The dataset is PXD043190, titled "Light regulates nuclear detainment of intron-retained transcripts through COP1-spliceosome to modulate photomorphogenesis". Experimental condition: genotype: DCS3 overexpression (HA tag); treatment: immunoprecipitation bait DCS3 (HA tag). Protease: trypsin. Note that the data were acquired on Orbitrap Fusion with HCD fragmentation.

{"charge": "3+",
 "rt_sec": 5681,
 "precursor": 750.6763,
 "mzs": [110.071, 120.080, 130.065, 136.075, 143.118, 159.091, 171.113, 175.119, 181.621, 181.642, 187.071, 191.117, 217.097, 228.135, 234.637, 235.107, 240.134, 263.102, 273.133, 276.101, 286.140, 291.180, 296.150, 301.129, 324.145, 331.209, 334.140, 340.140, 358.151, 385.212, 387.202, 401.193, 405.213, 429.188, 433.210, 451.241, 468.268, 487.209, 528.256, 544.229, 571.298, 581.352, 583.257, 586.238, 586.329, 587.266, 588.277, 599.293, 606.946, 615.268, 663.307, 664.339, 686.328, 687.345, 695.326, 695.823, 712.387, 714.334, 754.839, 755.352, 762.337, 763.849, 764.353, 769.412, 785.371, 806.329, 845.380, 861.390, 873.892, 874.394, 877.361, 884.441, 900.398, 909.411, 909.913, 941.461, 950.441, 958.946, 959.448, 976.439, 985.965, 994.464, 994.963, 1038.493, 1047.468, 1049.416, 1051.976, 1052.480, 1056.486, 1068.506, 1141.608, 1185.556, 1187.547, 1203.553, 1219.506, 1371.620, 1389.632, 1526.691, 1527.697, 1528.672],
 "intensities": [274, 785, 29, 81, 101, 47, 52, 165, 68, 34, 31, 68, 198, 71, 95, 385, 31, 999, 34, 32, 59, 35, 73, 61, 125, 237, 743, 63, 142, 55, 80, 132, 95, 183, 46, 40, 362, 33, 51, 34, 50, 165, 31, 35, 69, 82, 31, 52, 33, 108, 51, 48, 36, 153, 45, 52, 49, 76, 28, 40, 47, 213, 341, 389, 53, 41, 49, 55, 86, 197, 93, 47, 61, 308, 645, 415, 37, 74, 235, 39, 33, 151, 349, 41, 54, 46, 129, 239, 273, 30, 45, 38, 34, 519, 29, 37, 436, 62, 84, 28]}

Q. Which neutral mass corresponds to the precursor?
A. From (m/z − 1.00728) × 3 we get 2249.007 Da.

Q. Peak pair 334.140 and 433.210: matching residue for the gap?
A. Here the gap is 99.070, a match for valine (V) with its residue mass of 99.068.

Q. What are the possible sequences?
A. FDAVAGYHWFDGDGMIHGVR 99%

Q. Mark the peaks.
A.
* 263.102 = b2
* 120.080 = imm F
* 334.140 = b3
* 909.913 = y16(2+) iso1
* 1203.553 = y11
* 1389.632 = y12
* 941.461 = y9
* 769.412 = y7
* 235.107 = a2
* 468.268 = y4
* 994.963 = y18(2+) iso1
* 764.353 = y13(2+) iso1
* 909.411 = y16(2+)
* 110.071 = imm H
* 1056.486 = y10
* 1052.480 = y19(2+) iso1
* 331.209 = y3
* 763.849 = y13(2+)
* 429.188 = internal AGYH
* 581.352 = y5
* 175.119 = y1
* 994.464 = y18(2+)
* 358.151 = internal GYH
* 1051.976 = y19(2+)
* 324.145 = internal HW
* 143.118 = internal AV-CO
* 234.637 = y4(2+)
* 405.213 = a4
* 873.892 = y15(2+)
* 1527.697 = y13 iso1
* 136.075 = imm Y
* 958.946 = y17(2+)
* 296.150 = internal HW-CO
* 228.135 = internal VAG
* 1526.691 = y13
* 900.398 = y16-H2O(2+)
* 301.129 = internal YH
* 286.140 = internal DAV
* 385.212 = y7(2+)
* 861.390 = b8
* 1047.468 = b9
* 171.113 = internal AV
* 695.823 = y12(2+) iso1
* 663.307 = y18(3+)
* 845.380 = y14(2+)
* 712.387 = y6
* 159.091 = imm W
* 884.441 = y8
* 433.210 = b4
* 695.326 = y12(2+)
* 451.241 = y4-NH3
* 1185.556 = y11-H2O
* 950.441 = y17-NH3(2+)
* 1371.620 = y12-H2O
* 291.180 = y5(2+)
* 586.238 = internal HWFD
* 544.229 = internal GYHW
* 273.133 = internal YH-CO
* 487.209 = internal YHW
* 187.071 = internal DA
* 754.839 = y13-H2O(2+)